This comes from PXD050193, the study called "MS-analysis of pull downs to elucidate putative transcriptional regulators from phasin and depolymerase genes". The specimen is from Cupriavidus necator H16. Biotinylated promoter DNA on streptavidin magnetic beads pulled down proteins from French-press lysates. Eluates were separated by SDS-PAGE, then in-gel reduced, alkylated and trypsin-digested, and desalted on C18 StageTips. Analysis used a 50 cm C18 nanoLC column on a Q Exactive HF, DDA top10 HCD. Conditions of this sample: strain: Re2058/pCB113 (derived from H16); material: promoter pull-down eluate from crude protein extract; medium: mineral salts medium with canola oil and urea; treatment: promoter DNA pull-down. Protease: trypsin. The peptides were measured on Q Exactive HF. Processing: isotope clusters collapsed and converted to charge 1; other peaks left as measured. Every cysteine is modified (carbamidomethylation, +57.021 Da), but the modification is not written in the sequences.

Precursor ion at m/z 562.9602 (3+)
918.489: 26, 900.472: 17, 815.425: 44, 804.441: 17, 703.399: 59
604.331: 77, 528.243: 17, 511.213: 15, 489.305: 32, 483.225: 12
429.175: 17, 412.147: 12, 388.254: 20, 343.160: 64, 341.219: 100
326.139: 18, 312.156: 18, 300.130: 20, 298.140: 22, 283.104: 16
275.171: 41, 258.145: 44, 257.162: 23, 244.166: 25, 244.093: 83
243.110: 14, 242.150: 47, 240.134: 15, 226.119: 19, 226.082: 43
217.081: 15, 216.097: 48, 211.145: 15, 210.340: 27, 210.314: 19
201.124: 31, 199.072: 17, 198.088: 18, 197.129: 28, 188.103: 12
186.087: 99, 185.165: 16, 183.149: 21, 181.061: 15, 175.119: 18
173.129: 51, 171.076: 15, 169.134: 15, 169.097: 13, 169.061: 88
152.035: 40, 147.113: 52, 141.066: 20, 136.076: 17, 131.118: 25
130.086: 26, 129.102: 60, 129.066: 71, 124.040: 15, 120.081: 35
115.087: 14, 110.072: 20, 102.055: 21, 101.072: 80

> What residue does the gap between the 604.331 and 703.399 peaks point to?
The interval measures 99.068 and matches valine (V), residue mass 99.068.

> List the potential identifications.
GQNEVLQNTVDTLQK
Assignment confidence: 99%

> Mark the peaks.
  341.219 internal VLQ
  186.087 b2
  169.061 b2-NH3
  101.072 immonium Q
  604.331 y5
  343.160 internal NEV
  129.102 y1-H2O
  703.399 y6
  147.113 y1
  815.425 y14++
  258.145 y2-NH3
  275.171 y2
  489.305 y4
  918.489 y8
  130.086 y1-NH3
  257.162 y2-H2O
  102.055 immonium E
  300.130 b3
  388.254 y3
  900.472 y8-H2O
  528.243 b5
  804.441 y7
  429.175 b4
  283.104 b3-NH3
  511.213 b5-NH3
  412.147 b4-NH3

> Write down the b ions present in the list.
b2, b3, b4 and b5.

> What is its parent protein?
Cell division coordinator CpoB (cpoB, Q0K7W7), residues 83 to 97.